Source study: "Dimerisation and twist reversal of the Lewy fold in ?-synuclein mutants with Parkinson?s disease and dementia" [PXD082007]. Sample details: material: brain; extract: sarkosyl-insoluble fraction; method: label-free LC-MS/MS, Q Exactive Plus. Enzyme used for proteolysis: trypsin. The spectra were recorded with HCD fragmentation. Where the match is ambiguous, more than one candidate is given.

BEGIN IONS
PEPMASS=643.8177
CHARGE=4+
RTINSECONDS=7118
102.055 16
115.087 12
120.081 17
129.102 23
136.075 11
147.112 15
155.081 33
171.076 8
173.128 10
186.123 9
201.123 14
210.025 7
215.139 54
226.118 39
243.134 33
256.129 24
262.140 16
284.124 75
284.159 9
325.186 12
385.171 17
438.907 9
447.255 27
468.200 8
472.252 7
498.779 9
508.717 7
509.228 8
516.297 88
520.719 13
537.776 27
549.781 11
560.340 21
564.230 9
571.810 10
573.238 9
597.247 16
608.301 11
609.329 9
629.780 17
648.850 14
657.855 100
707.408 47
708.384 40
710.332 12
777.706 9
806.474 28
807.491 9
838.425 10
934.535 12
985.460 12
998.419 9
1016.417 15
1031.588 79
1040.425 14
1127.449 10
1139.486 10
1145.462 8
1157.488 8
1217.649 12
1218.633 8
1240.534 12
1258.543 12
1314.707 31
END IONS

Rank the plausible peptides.
IEGC[Carbamidomethyl]HIC[Carbamidomethyl]TSVTPGEPQVFLGKDK
How sure: 0.99

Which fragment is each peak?
mz,ion
102.055,immonium E
120.081,immonium F
129.102,y(1)-H2O
147.112,y(1)
155.081,int. PG
173.128,int. VT-CO
186.123,int. GK
201.123,int. VT
215.139,a(2)
226.118,int. PQ
243.134,b(2)
256.129,int. TPG
262.140,y(2)
284.124,int. PGE
325.186,int. PQV
385.171,int. TPGE
438.907,y(12)+++
447.255,y(4)
468.200,int. GC[Carbamidomethyl]HI
472.252,int. PQVF
516.297,y(9)++
520.719,b(9)-H2O++
560.340,y(5)
571.810,y(10)-H2O++
597.247,b(5)
608.301,int. PGEPQV
609.329,y(11)++
629.780,b(11)++
648.850,y(12)-H2O++
657.855,y(12)++
707.408,y(6)
708.384,y(13)++
710.332,b(6)
806.474,y(7)
934.535,y(8)
1031.588,y(9)
1040.425,b(9)-H2O
1139.486,b(10)-H2O
1217.649,y(11)
1240.534,b(11)-H2O
1258.543,b(11)
1314.707,y(12)